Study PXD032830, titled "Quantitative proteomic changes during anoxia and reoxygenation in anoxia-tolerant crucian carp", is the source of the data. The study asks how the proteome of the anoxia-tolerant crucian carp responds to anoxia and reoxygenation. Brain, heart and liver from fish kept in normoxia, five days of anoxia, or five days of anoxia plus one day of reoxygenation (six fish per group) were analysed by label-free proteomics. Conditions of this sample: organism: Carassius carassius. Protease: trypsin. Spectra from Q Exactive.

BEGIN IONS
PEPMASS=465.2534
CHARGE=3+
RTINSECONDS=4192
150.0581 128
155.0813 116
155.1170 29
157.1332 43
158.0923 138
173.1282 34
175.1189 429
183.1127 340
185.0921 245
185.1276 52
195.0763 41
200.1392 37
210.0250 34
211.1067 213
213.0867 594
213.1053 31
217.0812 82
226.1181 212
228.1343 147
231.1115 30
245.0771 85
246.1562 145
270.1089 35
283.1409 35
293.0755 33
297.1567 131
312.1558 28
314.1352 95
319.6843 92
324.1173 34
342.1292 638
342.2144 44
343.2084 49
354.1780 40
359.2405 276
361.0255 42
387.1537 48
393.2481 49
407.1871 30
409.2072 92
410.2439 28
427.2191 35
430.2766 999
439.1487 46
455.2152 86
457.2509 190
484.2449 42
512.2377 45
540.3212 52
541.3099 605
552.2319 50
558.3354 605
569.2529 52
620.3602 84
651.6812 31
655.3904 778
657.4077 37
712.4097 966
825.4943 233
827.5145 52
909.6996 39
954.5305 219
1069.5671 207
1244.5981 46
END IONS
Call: LNPDELGPQALAR
Confidence in the match: very high, 99%
Elemental formula: C60H100N18O20
Intensity explained: 82%
Precursor neutral mass: 1392.738 Da
Stretches of unproven order: L1-N2
Peak identities:
  155.0813 int. GP
  157.1332 int. AL-CO
  158.0923 y1-NH3
  175.1189 y1
  185.0921 int. PD-CO
  185.1276 int. AL
  200.1392 a2
  211.1067 b2-NH3
  213.0867 int. PD
  217.0812 int. DE-CO
  226.1181 int. PQ
  228.1343 b2
  245.0771 int. DE
  246.1562 y2
  283.1409 int. GPQ
  297.1567 int. PQA
  319.6843 y6-NH3²⁺
  324.1173 int. PDE-H2O
  342.1292 int. PDE
  342.2144 y3-NH3
  354.1780 int. GPQA
  359.2405 y3
  430.2766 y4
  455.2152 int. PDEL
  512.2377 int. PDELG
  541.3099 y5-NH3
  552.2319 b5-NH3
  558.3354 y5
  569.2529 b5
  655.3904 y6
  712.4097 y7
  825.4943 y8
  954.5305 y9
  1069.5671 y10